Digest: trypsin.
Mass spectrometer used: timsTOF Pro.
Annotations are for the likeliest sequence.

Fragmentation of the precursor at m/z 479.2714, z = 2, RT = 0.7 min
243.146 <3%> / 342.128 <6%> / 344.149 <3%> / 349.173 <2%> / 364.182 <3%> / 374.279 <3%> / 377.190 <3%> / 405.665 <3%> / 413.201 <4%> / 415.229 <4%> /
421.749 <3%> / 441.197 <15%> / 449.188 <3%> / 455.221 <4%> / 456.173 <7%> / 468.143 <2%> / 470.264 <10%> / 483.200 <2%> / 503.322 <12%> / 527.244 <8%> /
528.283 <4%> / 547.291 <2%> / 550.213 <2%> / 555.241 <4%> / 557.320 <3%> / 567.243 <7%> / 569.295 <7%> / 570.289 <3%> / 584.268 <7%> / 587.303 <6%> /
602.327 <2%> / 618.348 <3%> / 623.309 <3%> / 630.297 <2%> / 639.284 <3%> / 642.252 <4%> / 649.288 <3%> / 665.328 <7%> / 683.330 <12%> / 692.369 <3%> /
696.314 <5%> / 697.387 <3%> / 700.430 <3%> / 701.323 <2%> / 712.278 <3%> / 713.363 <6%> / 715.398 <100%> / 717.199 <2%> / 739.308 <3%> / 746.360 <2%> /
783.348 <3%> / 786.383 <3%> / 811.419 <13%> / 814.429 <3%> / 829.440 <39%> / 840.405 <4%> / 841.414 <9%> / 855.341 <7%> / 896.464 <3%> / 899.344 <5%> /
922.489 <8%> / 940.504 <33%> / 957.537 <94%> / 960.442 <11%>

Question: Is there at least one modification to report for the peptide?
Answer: None to report.

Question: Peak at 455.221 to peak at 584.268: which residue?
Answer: gap=129.047; residue=glutamate (E); residue mass=129.043

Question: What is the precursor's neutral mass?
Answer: Result 956.528 Da; calc: (m/z − 1.00728) × 2.

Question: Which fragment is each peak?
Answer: 374.279 (y3 +VKK) | 503.322 (y4 +E) | 618.348 (y5 +D) | 715.398 (y6 +P) | 829.440 (y7 +N) | 415.229 (y7++) | 243.146 (b2 +KN) | 455.221 (b4 +PD) | 584.268 (b5 +E) | 683.330 (b6 +V) | 811.419 (b7 +K) | 697.387 (y6-H2O) | 567.243 (b5-NH3) | 665.328 (b6-H2O) | 470.264 (precursor-H2O++) | 957.537 (precursor) | 342.128 (internal PDE) | 441.197 (internal PDEV) | 456.173 (internal NPDE) | 569.295 (internal PDEVK)

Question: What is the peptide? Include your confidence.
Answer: KNPDEVKK - high, 99%